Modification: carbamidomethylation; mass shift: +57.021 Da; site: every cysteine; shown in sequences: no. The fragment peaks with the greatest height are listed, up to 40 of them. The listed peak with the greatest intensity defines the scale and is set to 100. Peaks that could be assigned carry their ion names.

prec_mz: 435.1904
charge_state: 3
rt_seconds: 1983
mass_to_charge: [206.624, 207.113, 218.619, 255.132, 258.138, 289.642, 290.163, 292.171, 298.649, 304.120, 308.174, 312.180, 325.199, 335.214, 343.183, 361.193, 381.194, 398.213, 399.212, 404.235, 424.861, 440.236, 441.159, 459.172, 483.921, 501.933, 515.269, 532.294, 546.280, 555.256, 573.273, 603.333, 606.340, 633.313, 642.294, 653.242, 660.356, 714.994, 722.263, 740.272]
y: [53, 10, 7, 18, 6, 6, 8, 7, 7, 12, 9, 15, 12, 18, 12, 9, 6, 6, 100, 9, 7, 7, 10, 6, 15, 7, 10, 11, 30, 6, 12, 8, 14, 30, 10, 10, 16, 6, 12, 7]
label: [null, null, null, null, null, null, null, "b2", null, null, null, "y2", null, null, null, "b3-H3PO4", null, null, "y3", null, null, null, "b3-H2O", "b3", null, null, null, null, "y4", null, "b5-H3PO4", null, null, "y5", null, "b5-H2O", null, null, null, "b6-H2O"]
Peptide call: ER(+6)S(ph)PDSFSMR(+6) (high)
Modifications: a heavy SILAC label on R2, phosphorylation on S3 and a heavy SILAC label on R10; Formula: C37[13C]12H79N16O21PS; Monoisotopic mass: 1302.5467 Da; Precursor mass error: +2.1 ppm; Share of listed intensity explained: 42%; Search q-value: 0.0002; Taxon: Homo sapiens; Measured neutral mass: 1302.549 Da; Order not shown by the fragments: E1-R2, P4-D5, M9-R10

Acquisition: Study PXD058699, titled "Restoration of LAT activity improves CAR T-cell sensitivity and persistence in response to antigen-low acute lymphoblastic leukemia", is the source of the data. The sample was prepared from Homo sapiens. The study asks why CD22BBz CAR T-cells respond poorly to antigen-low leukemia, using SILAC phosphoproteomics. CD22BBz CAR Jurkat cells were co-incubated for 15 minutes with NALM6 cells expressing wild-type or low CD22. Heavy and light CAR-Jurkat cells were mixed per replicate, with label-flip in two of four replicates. Recorded for this sample: strain: Jurkat (CD22BBz CAR clone) co-incubated with NALM6; material: cells; time: 15 min co-incubation; extract: phosphopeptides (TiO2 and Fe-NTA enrichment); fraction: high pH fraction 6. Proteolysis: trypsin. The mass spectrometer used was Q Exactive HF-X, with HCD as the fragmentation method.